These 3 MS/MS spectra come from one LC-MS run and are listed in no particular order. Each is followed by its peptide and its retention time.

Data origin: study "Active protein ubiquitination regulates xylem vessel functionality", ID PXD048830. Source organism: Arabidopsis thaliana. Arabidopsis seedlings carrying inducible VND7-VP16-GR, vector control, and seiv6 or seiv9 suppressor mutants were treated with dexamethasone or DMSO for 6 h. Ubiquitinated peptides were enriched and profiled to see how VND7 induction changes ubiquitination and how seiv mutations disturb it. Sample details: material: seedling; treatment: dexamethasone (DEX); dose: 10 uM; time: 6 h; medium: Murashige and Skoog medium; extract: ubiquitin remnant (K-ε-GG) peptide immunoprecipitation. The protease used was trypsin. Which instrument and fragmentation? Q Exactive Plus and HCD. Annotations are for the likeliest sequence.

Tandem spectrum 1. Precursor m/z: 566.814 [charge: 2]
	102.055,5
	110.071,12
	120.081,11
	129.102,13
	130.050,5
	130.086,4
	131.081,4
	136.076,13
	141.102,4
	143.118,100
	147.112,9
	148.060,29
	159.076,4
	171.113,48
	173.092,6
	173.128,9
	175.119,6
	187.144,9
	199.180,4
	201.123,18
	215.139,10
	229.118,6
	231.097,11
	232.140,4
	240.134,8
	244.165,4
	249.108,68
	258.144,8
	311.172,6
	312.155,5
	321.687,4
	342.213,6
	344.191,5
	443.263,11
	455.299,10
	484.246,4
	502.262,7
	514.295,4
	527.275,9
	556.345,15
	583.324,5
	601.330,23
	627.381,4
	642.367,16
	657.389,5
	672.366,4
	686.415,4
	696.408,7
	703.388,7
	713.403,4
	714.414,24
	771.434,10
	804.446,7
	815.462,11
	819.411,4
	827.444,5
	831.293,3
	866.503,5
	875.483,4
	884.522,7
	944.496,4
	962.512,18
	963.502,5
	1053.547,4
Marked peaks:
y(1)+ +E: 148.060
y(2)+ +T: 249.108
y(6)+: 804.446
y(7)+ +A: 875.483
y(8)+ +S: 962.512
b(2)+ +AV: 171.113
b(3)+ +S: 258.144
b(6)+ +ATK[GG]: 672.366
b(7)+ +V: 771.434
b(8)+ +I: 884.522
y(1)-H2O+: 130.050
y(2)-H2O+: 231.097
y(8)-H2O+: 944.496
b(3)-H2O+: 240.134
b(4)-H2O+: 311.172
b(8)-H2O+: 866.503
a(2)+: 143.118
internal SA-CO: 131.081
internal SA: 159.076
internal AT: 173.092
internal IT-CO: 187.144
internal IT: 215.139
internal K[GG]V: 342.213
internal TK[GG]: 344.191
internal TK[GG]V: 443.263
internal K[GG]VI: 455.299
internal SATK[GG]: 502.262
internal ATK[GG]V: 514.295
internal TK[GG]VI: 556.345
imm. E: 102.055
Sequences that fit: {"AVSATK[GG]VITE": "99%"}
tR = 31.9 min

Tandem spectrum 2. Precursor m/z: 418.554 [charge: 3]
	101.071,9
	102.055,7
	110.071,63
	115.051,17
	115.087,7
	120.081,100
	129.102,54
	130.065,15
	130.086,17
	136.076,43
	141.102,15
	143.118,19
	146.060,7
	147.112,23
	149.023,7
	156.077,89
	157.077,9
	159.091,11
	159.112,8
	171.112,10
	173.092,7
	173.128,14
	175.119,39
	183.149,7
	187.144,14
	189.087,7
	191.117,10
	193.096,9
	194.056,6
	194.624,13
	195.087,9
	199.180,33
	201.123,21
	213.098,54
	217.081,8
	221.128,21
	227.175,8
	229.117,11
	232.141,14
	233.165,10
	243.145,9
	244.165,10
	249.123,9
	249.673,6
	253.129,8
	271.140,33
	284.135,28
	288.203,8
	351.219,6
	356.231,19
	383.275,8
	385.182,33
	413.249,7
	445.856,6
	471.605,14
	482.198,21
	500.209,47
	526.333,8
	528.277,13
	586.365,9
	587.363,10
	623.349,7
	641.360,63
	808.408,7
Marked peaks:
y(1)+ +H: 156.077
y(2)+ +G: 213.098
y(3)+ +A: 284.135
y(4)+ +T: 385.182
y(4)++: 193.096
y(5)+ +D: 500.209
b(2)+ +LK[GG]: 356.231
b(3)+ +G: 413.249
b(4)+ +L: 526.333
b(5)+ +D: 641.360
y(2)-H2O+: 195.087
y(5)-H2O+: 482.198
b(5)-H2O+: 623.349
internal K[GG]GLD: 528.277
imm. H: 110.071
Sequences that fit: {"LK[GG]GLDIDTAGH": "99%"}
tR = 39.4 min

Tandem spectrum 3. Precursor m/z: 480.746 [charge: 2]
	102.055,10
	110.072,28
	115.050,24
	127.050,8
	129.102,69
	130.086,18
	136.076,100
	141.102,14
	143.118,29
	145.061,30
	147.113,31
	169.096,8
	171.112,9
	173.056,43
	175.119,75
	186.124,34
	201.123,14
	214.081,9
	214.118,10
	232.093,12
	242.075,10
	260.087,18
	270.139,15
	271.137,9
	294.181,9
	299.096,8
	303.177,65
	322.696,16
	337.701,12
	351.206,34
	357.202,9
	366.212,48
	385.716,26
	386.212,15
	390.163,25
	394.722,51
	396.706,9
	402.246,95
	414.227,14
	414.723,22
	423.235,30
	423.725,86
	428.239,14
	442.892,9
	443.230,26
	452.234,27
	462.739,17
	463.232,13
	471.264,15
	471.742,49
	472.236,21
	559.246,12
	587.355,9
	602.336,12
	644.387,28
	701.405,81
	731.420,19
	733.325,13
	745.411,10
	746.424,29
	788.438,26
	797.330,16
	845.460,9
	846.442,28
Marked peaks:
y(1)+ +R: 175.119
y(2)+ +Q: 303.177
y(3)+ +V: 402.246
y(4)+ +K[GG]: 644.387
y(4)++: 322.696
y(5)+ +G: 701.405
y(5)++: 351.206
y(6)+ +S: 788.438
y(6)++: 394.722
y(7)+ +G: 845.460
y(7)++: 423.235
b(2)+ +DG: 173.056
b(3)+ +S: 260.087
b(5)+ +GK[GG]: 559.246
y(6)-H2O++: 385.716
y(6)-NH3++: 386.212
y(7)-H2O++: 414.227
y(7)-NH3++: 414.723
b(3)-H2O+: 242.075
b(4)-H2O+: 299.096
a(2)+: 145.061
a(3)+: 232.093
precursor-H2O++: 471.742
precursor-NH3++: 472.236
Sequences that fit: {"DGSGK[GG]VQR": "99%"}
tR = 6.4 min